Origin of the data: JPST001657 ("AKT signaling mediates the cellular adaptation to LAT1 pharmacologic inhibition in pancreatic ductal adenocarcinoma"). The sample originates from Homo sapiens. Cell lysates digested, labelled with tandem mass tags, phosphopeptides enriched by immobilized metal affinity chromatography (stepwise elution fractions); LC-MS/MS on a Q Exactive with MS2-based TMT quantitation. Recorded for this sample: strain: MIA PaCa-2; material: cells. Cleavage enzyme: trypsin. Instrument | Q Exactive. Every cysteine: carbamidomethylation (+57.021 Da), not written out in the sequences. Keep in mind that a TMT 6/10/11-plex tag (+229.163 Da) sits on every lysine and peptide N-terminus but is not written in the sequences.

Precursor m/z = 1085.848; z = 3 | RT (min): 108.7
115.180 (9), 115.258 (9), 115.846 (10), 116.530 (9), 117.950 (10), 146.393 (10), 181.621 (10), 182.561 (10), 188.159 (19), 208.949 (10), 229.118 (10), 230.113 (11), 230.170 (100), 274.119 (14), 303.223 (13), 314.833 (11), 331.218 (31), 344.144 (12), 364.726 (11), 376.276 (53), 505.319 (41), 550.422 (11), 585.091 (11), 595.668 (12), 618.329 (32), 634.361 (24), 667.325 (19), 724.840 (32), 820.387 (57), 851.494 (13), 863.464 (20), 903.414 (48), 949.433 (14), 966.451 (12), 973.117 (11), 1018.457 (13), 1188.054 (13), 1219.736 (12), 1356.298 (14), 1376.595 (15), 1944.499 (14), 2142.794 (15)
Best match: TATDSDERIDDEIDTEVEETQEEK
Estimated confidence: almost certain
Mods: only the fixed ones; Formula: C127[13C]8H217N31[15N]2O59; Share of listed intensity explained: 64%; From protein: Zinc finger CCCH domain-containing protein 8 (ZC3H8, Q8N5P1); Protein positions: 18-41; Organism: Homo sapiens; Observed mass: 3254.522 Da
Peak labels: {"cleaved tag": 230.170, "b6": 820.387, "y1": 376.276, "b14^2+": 903.414, "y2": 505.319, "b11^2+": 724.840, "b4": 618.329, "b1": 331.218, "y3": 634.361, "y5": 863.464, "b10^2+": 667.325, "b7": 949.433, "b16^2+": 1018.457, "a1": 303.223, "IDD internal": 344.144, "TQ internal": 230.113, "ID internal": 229.118}